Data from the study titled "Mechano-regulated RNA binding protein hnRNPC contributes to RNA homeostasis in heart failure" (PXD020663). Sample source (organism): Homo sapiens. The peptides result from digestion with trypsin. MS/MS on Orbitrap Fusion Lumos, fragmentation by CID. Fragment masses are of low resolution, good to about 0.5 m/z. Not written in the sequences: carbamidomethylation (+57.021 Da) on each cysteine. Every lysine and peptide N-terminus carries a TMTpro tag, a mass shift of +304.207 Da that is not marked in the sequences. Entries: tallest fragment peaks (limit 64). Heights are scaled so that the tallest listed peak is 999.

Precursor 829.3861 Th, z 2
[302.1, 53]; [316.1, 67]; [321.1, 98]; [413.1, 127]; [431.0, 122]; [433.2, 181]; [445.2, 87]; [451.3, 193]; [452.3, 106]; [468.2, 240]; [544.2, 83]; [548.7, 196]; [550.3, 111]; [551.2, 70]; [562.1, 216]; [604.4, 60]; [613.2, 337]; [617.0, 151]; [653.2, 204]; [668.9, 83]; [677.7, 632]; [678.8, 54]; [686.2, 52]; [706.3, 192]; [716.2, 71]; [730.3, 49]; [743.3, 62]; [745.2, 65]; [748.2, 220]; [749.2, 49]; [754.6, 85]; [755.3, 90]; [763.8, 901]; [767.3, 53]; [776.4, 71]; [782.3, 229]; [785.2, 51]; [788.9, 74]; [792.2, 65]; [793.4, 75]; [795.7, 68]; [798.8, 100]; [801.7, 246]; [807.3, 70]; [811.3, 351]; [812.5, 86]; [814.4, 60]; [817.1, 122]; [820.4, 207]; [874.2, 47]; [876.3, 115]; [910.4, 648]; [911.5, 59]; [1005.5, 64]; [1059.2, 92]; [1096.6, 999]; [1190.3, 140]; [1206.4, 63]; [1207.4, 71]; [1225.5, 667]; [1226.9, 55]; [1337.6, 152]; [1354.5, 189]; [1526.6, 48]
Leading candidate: YGQEQWEEGDL - 99%
Formula: C67[13C]7H105N15[15N]2O26
Monoisotopic mass: 1656.7592 Da
Intensity explained: 45%
Cleavage: one end was not made by the enzyme
Residues the ladder does not order: G2-Q3, G9-D10
Fragment matches: 433.2 (y4), 562.1 (y5), 748.2 (y6), 876.3 (y7), 1005.5 (y8), 1190.3 (y10), 468.2 (b1), 653.2 (b3), 782.3 (b4), 910.4 (b5), 1096.6 (b6), 1225.5 (b7), 1354.5 (b8), 1526.6 (b10), 544.2 (y5-H2O), 730.3 (y6-H2O), 1207.4 (b7-H2O), 1337.6 (b8-NH3), 820.4 (p-H2O^2), 749.2 (y6 isotope), 911.5 (b5 isotope)